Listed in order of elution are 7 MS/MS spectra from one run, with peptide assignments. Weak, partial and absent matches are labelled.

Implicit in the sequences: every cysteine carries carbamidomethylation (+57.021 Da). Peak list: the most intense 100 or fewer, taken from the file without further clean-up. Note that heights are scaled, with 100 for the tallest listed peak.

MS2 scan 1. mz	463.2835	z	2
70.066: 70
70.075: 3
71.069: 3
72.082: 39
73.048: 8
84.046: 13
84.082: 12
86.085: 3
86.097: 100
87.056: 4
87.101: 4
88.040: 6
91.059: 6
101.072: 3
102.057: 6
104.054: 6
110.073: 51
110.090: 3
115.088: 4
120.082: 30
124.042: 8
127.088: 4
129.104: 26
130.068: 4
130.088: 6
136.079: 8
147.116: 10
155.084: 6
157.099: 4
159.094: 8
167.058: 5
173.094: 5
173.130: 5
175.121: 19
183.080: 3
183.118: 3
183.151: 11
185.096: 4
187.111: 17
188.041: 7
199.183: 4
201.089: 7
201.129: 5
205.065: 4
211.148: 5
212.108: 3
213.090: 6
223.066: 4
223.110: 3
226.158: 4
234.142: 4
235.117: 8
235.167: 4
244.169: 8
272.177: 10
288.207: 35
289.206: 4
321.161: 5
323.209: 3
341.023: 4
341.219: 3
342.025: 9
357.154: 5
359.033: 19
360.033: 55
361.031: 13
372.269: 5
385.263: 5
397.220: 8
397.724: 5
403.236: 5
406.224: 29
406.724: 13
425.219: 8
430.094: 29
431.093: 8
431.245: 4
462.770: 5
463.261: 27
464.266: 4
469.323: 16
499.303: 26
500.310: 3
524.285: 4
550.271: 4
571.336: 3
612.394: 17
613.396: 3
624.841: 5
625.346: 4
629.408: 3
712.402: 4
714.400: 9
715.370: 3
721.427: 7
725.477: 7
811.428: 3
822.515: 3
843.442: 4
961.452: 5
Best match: EALLNLPR - high
Bond coverage: 6 of 7 | Protein: Complex I assembly factor TIMMDC1, mitochondrial (TIMMDC1, Q9NPL8) | Location: 267-274 | Cleavage: one end was not made by the enzyme
Fragment annotation:
  70.066 immonium P
  71.069 immonium P isotope
  84.046 immonium E-18
  86.097 immonium L/I
  87.056 immonium N
  87.101 immonium L/I isotope
  102.057 a1
  173.094 a2
  175.121 y1
  183.080 b2-18
  201.089 b2
  272.177 y2
  385.263 y3
  499.303 y4
  500.310 y4 isotope
  524.285 b5-17
  612.394 y5
  613.396 y5 isotope
  725.477 y6

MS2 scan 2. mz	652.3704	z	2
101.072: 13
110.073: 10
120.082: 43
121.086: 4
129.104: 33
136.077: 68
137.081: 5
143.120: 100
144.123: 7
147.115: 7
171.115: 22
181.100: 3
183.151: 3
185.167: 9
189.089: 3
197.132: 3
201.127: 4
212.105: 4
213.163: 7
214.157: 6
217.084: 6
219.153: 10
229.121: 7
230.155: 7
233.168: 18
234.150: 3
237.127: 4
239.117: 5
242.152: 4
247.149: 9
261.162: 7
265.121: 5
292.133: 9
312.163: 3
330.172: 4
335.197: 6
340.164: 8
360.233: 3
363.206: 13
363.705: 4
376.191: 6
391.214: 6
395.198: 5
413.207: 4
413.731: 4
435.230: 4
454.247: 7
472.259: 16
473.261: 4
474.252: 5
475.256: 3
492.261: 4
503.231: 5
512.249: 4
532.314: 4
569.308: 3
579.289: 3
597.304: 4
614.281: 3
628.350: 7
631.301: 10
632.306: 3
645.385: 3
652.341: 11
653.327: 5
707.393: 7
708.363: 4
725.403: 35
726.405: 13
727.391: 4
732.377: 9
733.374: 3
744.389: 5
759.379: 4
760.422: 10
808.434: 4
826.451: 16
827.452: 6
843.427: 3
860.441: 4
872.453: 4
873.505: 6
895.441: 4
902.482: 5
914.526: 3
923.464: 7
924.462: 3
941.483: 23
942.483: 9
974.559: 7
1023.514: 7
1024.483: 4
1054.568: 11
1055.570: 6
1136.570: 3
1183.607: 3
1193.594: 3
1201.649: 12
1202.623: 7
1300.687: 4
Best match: ESITLDLGSQIK - high
Bond coverage: 7 of 11 | Protein: Tumor necrosis factor alpha-induced protein 2 (TNFAIP2, Q03169) | Location: 376-387 | Cleavage: one end was not made by the enzyme
Fragment annotation:
  101.072 immonium Q
  129.104 y1-18
  147.115 y1
  189.089 a2
  217.084 b2
  312.163 b3-18
  330.172 b3
  413.207 b4-18
  532.314 y5
  645.385 y6
  760.422 y7
  873.505 y8
  974.559 y9

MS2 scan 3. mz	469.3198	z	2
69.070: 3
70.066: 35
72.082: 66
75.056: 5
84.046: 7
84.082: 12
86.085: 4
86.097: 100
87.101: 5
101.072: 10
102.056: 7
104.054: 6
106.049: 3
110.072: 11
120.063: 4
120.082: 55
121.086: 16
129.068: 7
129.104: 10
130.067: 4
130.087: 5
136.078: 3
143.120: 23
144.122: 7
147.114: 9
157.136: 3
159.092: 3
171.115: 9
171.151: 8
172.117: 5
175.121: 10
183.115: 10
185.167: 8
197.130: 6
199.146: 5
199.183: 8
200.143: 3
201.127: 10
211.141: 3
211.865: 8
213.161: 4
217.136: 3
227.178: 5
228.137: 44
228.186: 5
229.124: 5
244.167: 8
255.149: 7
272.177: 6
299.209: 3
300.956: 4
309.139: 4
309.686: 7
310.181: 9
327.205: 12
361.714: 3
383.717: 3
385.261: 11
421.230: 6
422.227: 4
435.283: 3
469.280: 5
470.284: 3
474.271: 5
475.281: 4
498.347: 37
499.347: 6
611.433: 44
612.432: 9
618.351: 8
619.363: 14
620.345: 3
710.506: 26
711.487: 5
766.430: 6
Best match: GAVVIILPR - very high
Bond coverage: 7 of 8 | Protein: BOS complex subunit NCLN (NCLN, Q969V3) | Location: 106-114 | Cleavage: one end was not made by the enzyme
Fragment annotation:
  70.066 immonium P
  72.082 immonium V
  86.097 immonium L/I
  87.101 immonium L/I isotope
  101.072 a2
  129.068 b2
  143.120 int(AV-28)
  144.122 int(AV-28) isotope
  171.115 int(AV)
  171.151 int(VV-28)
  175.121 y1
  185.167 int(VI-28)
  199.146 int(VV)
  199.183 int(II-28)
  200.143 a3
  213.161 int(VI)
  227.178 int(II)
  228.137 b3
  255.149 y2-17
  272.177 y2
  327.205 b4
  385.261 y3
  498.347 y4
  499.347 y4 isotope
  611.433 y5
  612.432 y5 isotope
  710.506 y6

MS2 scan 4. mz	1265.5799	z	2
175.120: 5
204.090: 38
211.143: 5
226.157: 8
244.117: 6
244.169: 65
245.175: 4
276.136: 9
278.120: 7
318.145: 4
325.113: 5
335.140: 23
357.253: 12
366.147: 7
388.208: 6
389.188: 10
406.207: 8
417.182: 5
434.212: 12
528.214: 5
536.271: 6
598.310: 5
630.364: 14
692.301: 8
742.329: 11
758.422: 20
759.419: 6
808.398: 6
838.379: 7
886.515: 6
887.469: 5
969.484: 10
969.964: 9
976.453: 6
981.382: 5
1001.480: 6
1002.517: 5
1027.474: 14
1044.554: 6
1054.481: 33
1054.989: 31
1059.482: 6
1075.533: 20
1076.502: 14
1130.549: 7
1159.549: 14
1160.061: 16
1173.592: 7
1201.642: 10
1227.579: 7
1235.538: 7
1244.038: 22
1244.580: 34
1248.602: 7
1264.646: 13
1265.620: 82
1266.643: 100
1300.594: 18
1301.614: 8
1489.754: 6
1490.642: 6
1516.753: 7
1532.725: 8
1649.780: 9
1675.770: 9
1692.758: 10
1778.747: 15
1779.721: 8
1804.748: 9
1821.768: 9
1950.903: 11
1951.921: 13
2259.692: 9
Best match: YNGVFQECCQAEDK(carb)GACLLPK - moderate
Fragment annotation:
  226.157 y2-18
  244.169 y2
  245.175 y2 isotope
  278.120 b2
  335.140 b3
  357.253 y3
  417.182 b4-17
  434.212 b4
  630.364 y5
  692.301 b6-17
  758.422 y7
  759.419 y7 isotope
  838.379 b7
  981.382 b8-17
  1044.554 y9
  1173.592 y10
  1227.579 y11-17
  1532.725 y13
  1692.758 y14
  1804.748 y15-17
  1821.768 y15

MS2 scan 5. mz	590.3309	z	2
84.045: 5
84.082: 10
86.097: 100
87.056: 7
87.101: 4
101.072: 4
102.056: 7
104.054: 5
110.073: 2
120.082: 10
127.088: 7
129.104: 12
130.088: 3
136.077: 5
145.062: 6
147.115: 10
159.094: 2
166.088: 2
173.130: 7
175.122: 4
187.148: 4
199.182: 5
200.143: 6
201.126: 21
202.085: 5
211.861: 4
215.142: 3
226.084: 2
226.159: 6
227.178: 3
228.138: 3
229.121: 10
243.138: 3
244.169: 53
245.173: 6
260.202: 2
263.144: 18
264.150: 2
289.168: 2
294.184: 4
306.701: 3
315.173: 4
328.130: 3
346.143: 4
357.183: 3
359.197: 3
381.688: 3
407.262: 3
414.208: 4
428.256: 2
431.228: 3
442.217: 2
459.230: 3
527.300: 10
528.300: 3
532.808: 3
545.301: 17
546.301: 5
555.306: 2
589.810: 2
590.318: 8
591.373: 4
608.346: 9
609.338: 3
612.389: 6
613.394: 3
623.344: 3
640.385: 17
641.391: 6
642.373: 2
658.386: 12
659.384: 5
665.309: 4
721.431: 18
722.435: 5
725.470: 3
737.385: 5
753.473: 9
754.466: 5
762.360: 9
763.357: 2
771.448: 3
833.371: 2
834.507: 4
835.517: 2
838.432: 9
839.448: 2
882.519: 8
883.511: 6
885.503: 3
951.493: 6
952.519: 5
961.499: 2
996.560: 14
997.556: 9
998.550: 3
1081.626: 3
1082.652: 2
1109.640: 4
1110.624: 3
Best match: SGSNIISNLFK - very high
Bond coverage: 6 of 10 | Protein: CD81 antigen (CD81, P60033) | Location: 177-187 | Cleavage: one end was not made by the enzyme
Fragment annotation:
  84.082 immonium K-17
  86.097 immonium L/I
  87.056 immonium N
  87.101 immonium L/I isotope
  120.082 immonium F
  129.104 y1-18
  130.088 y1-17
  145.062 b2
  147.115 y1
  294.184 y2
  328.130 b4-18
  346.143 b4
  428.256 int(SNII)
  431.228 a5
  459.230 b5
  608.346 y5
  721.431 y6
  722.435 y6 isotope
  834.507 y7
  835.517 y7 isotope

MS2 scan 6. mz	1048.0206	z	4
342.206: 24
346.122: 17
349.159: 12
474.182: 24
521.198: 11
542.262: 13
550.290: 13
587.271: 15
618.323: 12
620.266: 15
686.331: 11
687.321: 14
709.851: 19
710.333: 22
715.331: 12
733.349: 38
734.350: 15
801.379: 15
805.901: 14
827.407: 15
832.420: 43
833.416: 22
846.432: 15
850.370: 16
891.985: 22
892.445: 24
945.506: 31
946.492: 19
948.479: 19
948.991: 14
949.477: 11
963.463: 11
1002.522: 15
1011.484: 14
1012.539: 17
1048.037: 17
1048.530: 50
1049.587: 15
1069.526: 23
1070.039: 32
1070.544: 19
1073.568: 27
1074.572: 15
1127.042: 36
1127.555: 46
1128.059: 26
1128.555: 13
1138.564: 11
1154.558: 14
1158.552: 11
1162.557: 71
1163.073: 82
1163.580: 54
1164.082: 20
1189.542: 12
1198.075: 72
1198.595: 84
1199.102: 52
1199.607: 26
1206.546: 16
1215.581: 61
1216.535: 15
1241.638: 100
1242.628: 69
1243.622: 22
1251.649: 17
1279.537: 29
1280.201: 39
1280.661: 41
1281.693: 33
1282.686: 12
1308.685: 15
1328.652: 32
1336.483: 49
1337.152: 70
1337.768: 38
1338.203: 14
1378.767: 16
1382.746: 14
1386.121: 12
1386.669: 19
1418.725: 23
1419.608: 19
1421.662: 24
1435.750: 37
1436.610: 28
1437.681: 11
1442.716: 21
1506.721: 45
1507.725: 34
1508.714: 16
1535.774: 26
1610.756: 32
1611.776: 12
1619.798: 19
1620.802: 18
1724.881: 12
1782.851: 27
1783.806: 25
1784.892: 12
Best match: LVEFEDVLGACNAVNYAADNQIYIAGHPAFVNYSTSQK - very high
Bond coverage: 19 of 37 | Protein: Heterogeneous nuclear ribonucleoprotein L (HNRNPL, P14866) | Location: 141-178 | Cleavage: one end was not made by the enzyme
Fragment annotation:
  342.206 b3
  346.122 int(ACN)
  550.290 y5
  618.323 b5
  709.851 y13-17^2+
  715.331 b6-18
  733.349 b6
  734.350 b6 isotope
  827.407 y7
  832.420 b7
  833.416 b7 isotope
  945.506 b8
  948.479 y17^2+
  1002.522 b9
  1012.539 y18^2+
  1069.526 y19^2+
  1073.568 b10
  1074.572 b10 isotope
  1127.042 y20^2+
  1162.557 y21^2+
  1198.075 y22^2+
  1215.581 b11-18
  1241.638 y11
  1506.721 y14
  1507.725 y14 isotope
  1619.798 y15
  1620.802 y15 isotope
  1782.851 y16

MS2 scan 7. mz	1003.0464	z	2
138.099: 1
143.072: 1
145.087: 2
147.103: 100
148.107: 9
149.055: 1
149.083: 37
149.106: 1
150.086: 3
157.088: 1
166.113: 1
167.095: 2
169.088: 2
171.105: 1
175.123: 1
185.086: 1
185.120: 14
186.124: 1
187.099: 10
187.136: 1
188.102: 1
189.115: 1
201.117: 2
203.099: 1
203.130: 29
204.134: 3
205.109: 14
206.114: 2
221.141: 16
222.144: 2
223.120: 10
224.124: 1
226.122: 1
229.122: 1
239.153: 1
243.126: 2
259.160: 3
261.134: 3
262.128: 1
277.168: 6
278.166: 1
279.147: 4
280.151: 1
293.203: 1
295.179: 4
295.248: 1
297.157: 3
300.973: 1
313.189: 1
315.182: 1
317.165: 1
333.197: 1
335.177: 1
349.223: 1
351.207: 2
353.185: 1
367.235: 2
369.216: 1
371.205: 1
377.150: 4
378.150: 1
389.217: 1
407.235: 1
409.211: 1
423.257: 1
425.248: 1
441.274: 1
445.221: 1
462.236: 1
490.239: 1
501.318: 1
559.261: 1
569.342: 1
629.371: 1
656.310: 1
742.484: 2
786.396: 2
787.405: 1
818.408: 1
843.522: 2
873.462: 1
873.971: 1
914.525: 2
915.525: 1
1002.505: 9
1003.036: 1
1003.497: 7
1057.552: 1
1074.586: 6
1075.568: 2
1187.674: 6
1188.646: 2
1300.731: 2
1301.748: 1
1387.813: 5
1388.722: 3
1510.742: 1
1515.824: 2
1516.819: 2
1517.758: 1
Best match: FNDLQSLLCATLQNVLR - moderate
Fragment annotation:
  377.150 b3
  378.150 b3 isotope
  501.318 y4
  629.371 y5
  818.408 b7
  914.525 y8
  915.525 y8 isotope
  1057.552 y9-17
  1074.586 y9
  1187.674 y10
  1300.731 y11
  1515.824 y13
  1516.819 y13 isotope

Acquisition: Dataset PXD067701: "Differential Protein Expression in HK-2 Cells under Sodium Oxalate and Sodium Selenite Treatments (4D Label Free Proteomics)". The biological source of the sample is Homo sapiens. The sample: strain: HK-2; material: cells; treatment: sodium oxalate. Digestion: trypsin. The fragmentation method was HCD, and the measurements were made on Q Exactive.